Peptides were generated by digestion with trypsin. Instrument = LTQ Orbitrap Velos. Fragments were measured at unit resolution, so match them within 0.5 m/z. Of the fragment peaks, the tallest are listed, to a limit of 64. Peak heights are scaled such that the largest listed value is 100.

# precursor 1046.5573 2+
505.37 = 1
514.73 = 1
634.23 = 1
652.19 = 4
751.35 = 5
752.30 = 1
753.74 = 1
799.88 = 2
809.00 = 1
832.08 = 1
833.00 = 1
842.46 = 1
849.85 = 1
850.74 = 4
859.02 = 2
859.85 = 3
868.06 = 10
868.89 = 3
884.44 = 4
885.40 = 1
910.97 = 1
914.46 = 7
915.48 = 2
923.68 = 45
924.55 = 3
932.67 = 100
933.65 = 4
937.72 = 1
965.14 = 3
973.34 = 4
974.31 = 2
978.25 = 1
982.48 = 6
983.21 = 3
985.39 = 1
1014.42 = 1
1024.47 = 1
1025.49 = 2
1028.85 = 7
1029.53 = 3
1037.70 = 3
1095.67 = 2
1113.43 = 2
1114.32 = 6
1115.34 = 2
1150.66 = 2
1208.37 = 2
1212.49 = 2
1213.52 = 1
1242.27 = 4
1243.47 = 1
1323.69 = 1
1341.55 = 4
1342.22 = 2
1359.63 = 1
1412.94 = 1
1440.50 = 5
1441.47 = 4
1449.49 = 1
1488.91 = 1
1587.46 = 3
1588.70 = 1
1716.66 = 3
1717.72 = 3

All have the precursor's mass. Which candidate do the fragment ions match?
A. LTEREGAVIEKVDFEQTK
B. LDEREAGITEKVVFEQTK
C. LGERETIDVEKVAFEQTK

B fits best. How many b and y ions match? 7 for A, 20 for B and 9 for C.

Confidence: confident, 99%
Peak labels: 652.19 -> y5+ | 751.35 -> y6+ | 868.06 -> y15++ | 932.67 -> y16++ | 884.44 -> b8+ | 1114.32 -> b10+ | 1242.27 -> b11+ | 1341.55 -> b12+ | 1440.50 -> b13+ | 1587.46 -> b14+ | 973.34 -> b17++ | 923.68 -> y16-H2O++ | 752.30 -> y6+ isotope | 885.40 -> b8+ isotope | 1115.34 -> b10+ isotope | 1243.47 -> b11+ isotope | 1441.47 -> b13+ isotope